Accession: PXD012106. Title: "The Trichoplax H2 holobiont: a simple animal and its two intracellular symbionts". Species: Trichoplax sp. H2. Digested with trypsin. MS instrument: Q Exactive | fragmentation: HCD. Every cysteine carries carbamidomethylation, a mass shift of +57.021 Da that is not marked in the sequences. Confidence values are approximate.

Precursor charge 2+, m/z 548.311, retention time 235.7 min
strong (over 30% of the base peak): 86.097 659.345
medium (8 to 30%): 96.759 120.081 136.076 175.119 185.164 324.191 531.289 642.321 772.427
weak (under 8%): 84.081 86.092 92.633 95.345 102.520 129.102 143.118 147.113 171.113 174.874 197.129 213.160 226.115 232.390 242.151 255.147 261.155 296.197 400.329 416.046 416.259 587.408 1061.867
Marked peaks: 175.119 -> y1 | 416.259 -> y3 | 531.289 -> y4 | 659.345 -> y5 | 772.427 -> y6 | 324.191 -> b3 | 642.321 -> y5-NH3 | 197.129 -> a2 | 296.197 -> a3 | 185.164 -> internal-IV-CO | 213.160 -> internal-IV | 242.151 -> internal-LQ | 86.097 -> Imm-L/I
Best candidate: [-17.0265]-QIVLQDQIR
Est. probability: 99%
Other possibilities: -
Elemental formula: C48H82N14O15 | Theoretical neutral mass: 1094.6084 Da | Intensity explained: 70% | Bonds covered: 5 of 8 | Protein: Plasminogen receptor (KT) (TRIADDRAFT_58898, B3S3Z4) | Observed mass: 1094.607 Da